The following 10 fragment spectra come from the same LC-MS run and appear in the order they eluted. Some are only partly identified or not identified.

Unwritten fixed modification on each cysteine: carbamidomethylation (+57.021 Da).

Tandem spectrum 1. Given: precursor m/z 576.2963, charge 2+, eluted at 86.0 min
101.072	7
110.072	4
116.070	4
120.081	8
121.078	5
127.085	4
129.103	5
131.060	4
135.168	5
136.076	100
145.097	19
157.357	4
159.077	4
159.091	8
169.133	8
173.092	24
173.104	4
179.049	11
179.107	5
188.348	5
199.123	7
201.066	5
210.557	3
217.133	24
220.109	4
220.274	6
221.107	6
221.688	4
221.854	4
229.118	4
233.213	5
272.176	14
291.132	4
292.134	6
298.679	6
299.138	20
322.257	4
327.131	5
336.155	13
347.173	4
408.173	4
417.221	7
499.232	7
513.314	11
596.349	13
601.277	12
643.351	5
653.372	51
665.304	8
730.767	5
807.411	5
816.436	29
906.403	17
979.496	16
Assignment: TAYYGPNRPL [75%]; alternatively something unlisted [25%]
Neutral mass: 1150.578 Da
Fragment matches:
101.072	7	?
110.072	4	?
116.070	4	?
120.081	8	?
121.078	5	?
127.085	4	?
129.103	5	?
131.060	4	?
135.168	5	?
136.076	100	Y immonium
145.097	19	a2
157.357	4	?
159.077	4	?
159.091	8	?
169.133	8	?
173.092	24	b2
173.104	4	?
179.049	11	?
179.107	5	?
188.348	5	?
199.123	7	?
201.066	5	?
210.557	3	?
217.133	24	?
220.109	4	?
220.274	6	?
221.107	6	?
221.688	4	?
221.854	4	?
229.118	4	?
233.213	5	?
272.176	14	?
291.132	4	?
292.134	6	?
298.679	6	y5++
299.138	20	int. YY-CO
322.257	4	?
327.131	5	int. YY
336.155	13	b3
347.173	4	?
408.173	4	?
417.221	7	?
499.232	7	?
513.314	11	?
596.349	13	y5
601.277	12	?
643.351	5	?
653.372	51	y6
665.304	8	?
730.767	5	?
807.411	5	?
816.436	29	y7
906.403	17	b8-NH3
979.496	16	y8

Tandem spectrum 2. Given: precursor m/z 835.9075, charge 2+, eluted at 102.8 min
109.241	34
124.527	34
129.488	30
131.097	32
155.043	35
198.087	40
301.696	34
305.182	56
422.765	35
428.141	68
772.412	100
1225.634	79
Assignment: QSDNPLNEPQEIASK with an M+1 precursor [60%]; alternatively something unlisted [40%]
Neutral mass: 1669.800 Da (M+1 peak)
Fragment matches:
109.241	34	?
124.527	34	?
129.488	30	?
131.097	32	?
155.043	35	?
198.087	40	b2-H2O
301.696	34	?
305.182	56	y3
422.765	35	?
428.141	68	b4-NH3
772.412	100	y7
1225.634	79	y11

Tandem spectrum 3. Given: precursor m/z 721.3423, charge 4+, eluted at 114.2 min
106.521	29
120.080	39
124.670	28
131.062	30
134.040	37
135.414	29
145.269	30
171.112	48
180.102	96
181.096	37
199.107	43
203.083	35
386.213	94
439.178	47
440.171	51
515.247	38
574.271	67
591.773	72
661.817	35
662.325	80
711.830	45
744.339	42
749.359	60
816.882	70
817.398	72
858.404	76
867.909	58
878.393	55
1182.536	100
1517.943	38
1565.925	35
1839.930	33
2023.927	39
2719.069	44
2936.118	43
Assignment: SPSHTIEVHLGNSSGETPTAESFEPNR with an M+2 precursor [90%]
Calculated mass: 2879.3322 Da
Neutral mass: 2881.340 Da (M+2 peak)
Fragment matches:
106.521	29	?
120.080	39	F immonium
124.670	28	?
131.062	30	?
134.040	37	?
135.414	29	?
145.269	30	?
171.112	48	?
180.102	96	?
181.096	37	?
199.107	43	?
203.083	35	?
386.213	94	y3
439.178	47	?
440.171	51	?
515.247	38	y4
574.271	67	y10++
591.773	72	?
661.817	35	?
662.325	80	y5
711.830	45	?
744.339	42	?
749.359	60	y6
816.882	70	b16++
817.398	72	?
858.404	76	b17-H2O++
867.909	58	?
878.393	55	y7
1182.536	100	?
1517.943	38	?
1565.925	35	?
1839.930	33	?
2023.927	39	?
2719.069	44	?
2936.118	43	?

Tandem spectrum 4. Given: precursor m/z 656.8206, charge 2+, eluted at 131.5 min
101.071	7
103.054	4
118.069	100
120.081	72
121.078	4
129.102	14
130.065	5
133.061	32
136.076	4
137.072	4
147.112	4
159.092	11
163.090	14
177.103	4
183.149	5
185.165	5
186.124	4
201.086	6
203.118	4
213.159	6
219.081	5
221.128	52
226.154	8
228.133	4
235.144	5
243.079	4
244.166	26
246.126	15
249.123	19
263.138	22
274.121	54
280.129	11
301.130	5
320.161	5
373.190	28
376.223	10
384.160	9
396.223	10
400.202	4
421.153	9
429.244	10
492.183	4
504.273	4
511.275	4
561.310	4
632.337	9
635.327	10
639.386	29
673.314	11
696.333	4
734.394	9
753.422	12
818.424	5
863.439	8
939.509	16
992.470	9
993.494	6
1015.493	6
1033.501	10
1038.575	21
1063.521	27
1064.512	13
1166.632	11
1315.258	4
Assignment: KFVEGAWNTFN [80%]; alternatively something unlisted [20%]
Neutral mass: 1311.627 Da
Fragment matches:
101.071	7	?
103.054	4	?
118.069	100	?
120.081	72	F immonium
121.078	4	?
129.102	14	?
130.065	5	?
133.061	32	y1
136.076	4	?
137.072	4	?
147.112	4	?
159.092	11	W immonium
163.090	14	?
177.103	4	?
183.149	5	?
185.165	5	?
186.124	4	?
201.086	6	?
203.118	4	?
213.159	6	?
219.081	5	?
221.128	52	?
226.154	8	?
228.133	4	?
235.144	5	?
243.079	4	?
244.166	26	?
246.126	15	?
249.123	19	?
263.138	22	?
274.121	54	?
280.129	11	y2
301.130	5	?
320.161	5	?
373.190	28	?
376.223	10	?
384.160	9	?
396.223	10	?
400.202	4	?
421.153	9	?
429.244	10	?
492.183	4	?
504.273	4	b4
511.275	4	?
561.310	4	b5
632.337	9	b6
635.327	10	?
639.386	29	?
673.314	11	?
696.333	4	?
734.394	9	?
753.422	12	?
818.424	5	b7
863.439	8	?
939.509	16	?
992.470	9	?
993.494	6	?
1015.493	6	b9-H2O
1033.501	10	b9
1038.575	21	?
1063.521	27	?
1064.512	13	?
1166.632	11	?
1315.258	4	?

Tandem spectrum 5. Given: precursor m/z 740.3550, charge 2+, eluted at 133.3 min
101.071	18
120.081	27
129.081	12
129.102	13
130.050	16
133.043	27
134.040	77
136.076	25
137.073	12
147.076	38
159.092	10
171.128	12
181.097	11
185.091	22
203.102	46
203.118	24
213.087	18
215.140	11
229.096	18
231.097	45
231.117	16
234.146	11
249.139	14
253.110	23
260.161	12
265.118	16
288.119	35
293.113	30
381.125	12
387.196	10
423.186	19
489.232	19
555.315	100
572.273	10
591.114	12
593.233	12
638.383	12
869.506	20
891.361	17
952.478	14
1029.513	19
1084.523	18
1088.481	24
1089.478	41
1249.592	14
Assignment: TEGYCWKPPTLQ [99%]
Calculated mass: 1478.6864 Da
Neutral mass: 1478.695 Da
Fragment matches:
101.071	18	Q immonium
120.081	27	?
129.081	12	?
129.102	13	?
130.050	16	y1-NH3
133.043	27	C(cam) immonium
134.040	77	?
136.076	25	Y immonium
137.073	12	?
147.076	38	y1
159.092	10	W immonium
171.128	12	?
181.097	11	?
185.091	22	?
203.102	46	a2
203.118	24	?
213.087	18	b2-H2O
215.140	11	?
229.096	18	?
231.097	45	b2
231.117	16	?
234.146	11	?
249.139	14	?
253.110	23	?
260.161	12	y2
265.118	16	?
288.119	35	b3
293.113	30	?
381.125	12	int. GYC
387.196	10	?
423.186	19	?
489.232	19	?
555.315	100	y5
572.273	10	?
591.114	12	?
593.233	12	?
638.383	12	?
869.506	20	?
891.361	17	?
952.478	14	?
1029.513	19	y8
1084.523	18	?
1088.481	24	?
1089.478	41	?
1249.592	14	y10

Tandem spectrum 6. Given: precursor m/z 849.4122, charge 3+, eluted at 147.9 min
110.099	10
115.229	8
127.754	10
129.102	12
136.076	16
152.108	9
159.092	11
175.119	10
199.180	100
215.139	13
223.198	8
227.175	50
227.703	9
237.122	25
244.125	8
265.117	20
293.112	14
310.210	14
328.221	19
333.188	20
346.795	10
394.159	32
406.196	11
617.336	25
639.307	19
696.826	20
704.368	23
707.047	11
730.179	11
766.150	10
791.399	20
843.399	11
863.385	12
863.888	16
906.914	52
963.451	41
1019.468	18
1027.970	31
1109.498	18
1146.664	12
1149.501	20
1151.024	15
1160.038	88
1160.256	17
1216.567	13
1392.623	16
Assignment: ILTYEISWFDKDENSSGQVSAR with an M+1 precursor [99%]
Calculated mass: 2544.2132 Da
Neutral mass: 2545.215 Da (M+1 peak)
Fragment matches:
110.099	10	?
115.229	8	?
127.754	10	?
129.102	12	?
136.076	16	Y immonium
152.108	9	?
159.092	11	W immonium
175.119	10	y1
199.180	100	a2
215.139	13	int. LT
223.198	8	?
227.175	50	b2
227.703	9	?
237.122	25	int. TY-CO
244.125	8	?
265.117	20	int. TY
293.112	14	int. YE
310.210	14	b3-H2O
328.221	19	b3
333.188	20	y3
346.795	10	?
394.159	32	int. TYE
406.196	11	int. YEI
617.336	25	y6
639.307	19	y12++
696.826	20	y13++
704.368	23	y7
707.047	11	?
730.179	11	?
766.150	10	?
791.399	20	y8
843.399	11	prec-NH3+++
863.385	12	y15++
863.888	16	y15++ isotope
906.914	52	y16++
963.451	41	y17++
1019.468	18	y18-NH3++
1027.970	31	y18++
1109.498	18	y19++
1146.664	12	?
1149.501	20	y11
1151.024	15	y20-H2O++
1160.038	88	y20++
1160.256	17	?
1216.567	13	y21++
1392.623	16	y13

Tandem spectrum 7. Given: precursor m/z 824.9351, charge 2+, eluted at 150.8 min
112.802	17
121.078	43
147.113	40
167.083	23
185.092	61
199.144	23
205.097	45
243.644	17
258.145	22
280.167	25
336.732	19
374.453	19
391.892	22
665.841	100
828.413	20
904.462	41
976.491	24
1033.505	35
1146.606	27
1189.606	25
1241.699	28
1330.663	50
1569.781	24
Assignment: FGLPSIEAEETVVEK with an M+1 precursor [90%]
Calculated mass: 1646.8403 Da
Neutral mass: 1647.856 Da (M+1 peak)
Fragment matches:
112.802	17	?
121.078	43	?
147.113	40	y1
167.083	23	int. PS-H2O
185.092	61	int. PS
199.144	23	int. VV
205.097	45	b2
243.644	17	?
258.145	22	y2-H2O
280.167	25	?
336.732	19	?
374.453	19	?
391.892	22	?
665.841	100	y12++
828.413	20	?
904.462	41	y8
976.491	24	?
1033.505	35	y9
1146.606	27	?
1189.606	25	?
1241.699	28	?
1330.663	50	y12
1569.781	24	?

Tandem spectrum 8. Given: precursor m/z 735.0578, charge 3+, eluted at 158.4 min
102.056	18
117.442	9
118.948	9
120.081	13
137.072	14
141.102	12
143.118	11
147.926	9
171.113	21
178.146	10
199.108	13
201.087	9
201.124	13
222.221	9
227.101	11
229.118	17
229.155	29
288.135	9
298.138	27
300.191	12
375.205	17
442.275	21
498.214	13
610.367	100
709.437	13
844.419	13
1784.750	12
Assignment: AVEYLYSGIPEAAEVPAPVAR with an M+1 precursor [60%]; alternatively something unlisted [40%]
Neutral mass: 2202.152 Da (M+1 peak)
Fragment matches:
102.056	18	E immonium
117.442	9	?
118.948	9	?
120.081	13	?
137.072	14	?
141.102	12	?
143.118	11	a2
147.926	9	?
171.113	21	b2
178.146	10	?
199.108	13	?
201.087	9	?
201.124	13	?
222.221	9	?
227.101	11	?
229.118	17	?
229.155	29	?
288.135	9	?
298.138	27	int. PEA
300.191	12	?
375.205	17	?
442.275	21	y4
498.214	13	?
610.367	100	y6
709.437	13	y7
844.419	13	?
1784.750	12	?

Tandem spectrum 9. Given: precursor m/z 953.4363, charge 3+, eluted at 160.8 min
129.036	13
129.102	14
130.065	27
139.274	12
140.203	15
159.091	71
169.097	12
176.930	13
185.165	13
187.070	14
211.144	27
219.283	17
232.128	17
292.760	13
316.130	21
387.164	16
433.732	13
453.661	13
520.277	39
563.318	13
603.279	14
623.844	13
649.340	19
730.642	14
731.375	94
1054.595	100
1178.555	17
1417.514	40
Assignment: KPEEWDDESDGEWEAPLIPNPEFK with an M+1 precursor [60%]; alternatively something unlisted [40%]
Neutral mass: 2857.287 Da (M+1 peak)
Fragment matches:
129.036	13	?
129.102	14	y1-H2O
130.065	27	?
139.274	12	?
140.203	15	?
159.091	71	W immonium
169.097	12	b3-H2O++
176.930	13	?
185.165	13	?
187.070	14	int. GE
211.144	27	int. PL
219.283	17	?
232.128	17	?
292.760	13	?
316.130	21	int. EW
387.164	16	int. WEA
433.732	13	?
453.661	13	?
520.277	39	y4
563.318	13	y10++
603.279	14	?
623.844	13	?
649.340	19	?
730.642	14	?
731.375	94	y6
1054.595	100	y9
1178.555	17	?
1417.514	40	?

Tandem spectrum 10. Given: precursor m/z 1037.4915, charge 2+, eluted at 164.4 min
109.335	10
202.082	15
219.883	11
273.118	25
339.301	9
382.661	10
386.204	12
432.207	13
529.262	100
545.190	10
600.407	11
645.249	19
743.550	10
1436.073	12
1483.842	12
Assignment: NSALVPYPDGDPAFTPPSTQ [90%]
Calculated mass: 2072.9691 Da
Neutral mass: 2072.968 Da
Fragment matches:
109.335	10	?
202.082	15	b2
219.883	11	?
273.118	25	b3
339.301	9	?
382.661	10	?
386.204	12	b4
432.207	13	y4
529.262	100	y5
545.190	10	?
600.407	11	?
645.249	19	int. PYPDGD
743.550	10	?
1436.073	12	?
1483.842	12	?

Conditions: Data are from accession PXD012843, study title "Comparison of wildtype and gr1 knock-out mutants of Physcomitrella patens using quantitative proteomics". Origin (species): Physcomitrium patens. Sample conditions: material: protonema; treatment: high light; time: 1 h; mixed genotypes: wild type background (plastid roGFP2 sensor line) and gr1 knockout. Digestion enzyme: trypsin. Fragmentation was carried out by HCD, with Q Exactive as the instrument.